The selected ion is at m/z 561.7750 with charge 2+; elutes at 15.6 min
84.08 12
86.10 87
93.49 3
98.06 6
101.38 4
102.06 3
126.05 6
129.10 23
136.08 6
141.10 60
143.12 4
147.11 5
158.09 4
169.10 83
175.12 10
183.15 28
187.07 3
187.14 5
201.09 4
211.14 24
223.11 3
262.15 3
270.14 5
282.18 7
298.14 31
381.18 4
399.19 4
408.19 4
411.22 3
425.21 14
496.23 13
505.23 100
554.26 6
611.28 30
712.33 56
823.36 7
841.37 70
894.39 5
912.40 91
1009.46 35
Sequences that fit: {"IPAETGEYSR": "secure, 99%"}
Mods: none | Molecular formula: C48H75N13O18 | Theoretical neutral mass: 1121.5353 Da | Precursor mass error: +0.1 ppm | Intensity explained: 91% | Bonds covered: 9 of 9 | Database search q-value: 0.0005 | Measured neutral mass: 1121.535 Da
Interpreted peaks: 86.10 is immonium L/I | 102.06 is immonium E | 136.08 is immonium Y | 141.10 is int. PA-CO | 158.09 is y1-NH3 | 169.10 is int. PA | 175.12 is y1 | 183.15 is a2 | 187.07 is int. GE | 201.09 is int. AE | 211.14 is b2 | 262.15 is y2 | 282.18 is b3 | 298.14 is int. PAE | 399.19 is int. PAET | 408.19 is y3-NH3 | 411.22 is b4 | 425.21 is y3 | 496.23 is y9-H2O++ | 505.23 is y9++ | 554.26 is y4 | 611.28 is y5 | 712.33 is y6 | 823.36 is y7-H2O | 841.37 is y7 | 894.39 is y8-H2O | 912.40 is y8 | 1009.46 is y9

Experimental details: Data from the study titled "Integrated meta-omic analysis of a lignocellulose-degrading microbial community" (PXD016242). Sample conditions: organism: SEM1b microbial consortium (Ruminiclostridium thermocellum, Coprothermobacter proteolyticus, Methanothermobacter thermautotrophicus and others); material: cells from culture; medium: spruce cellulose medium; time: 23 h. Digested with trypsin. These are HCD spectra acquired on Q Exactive.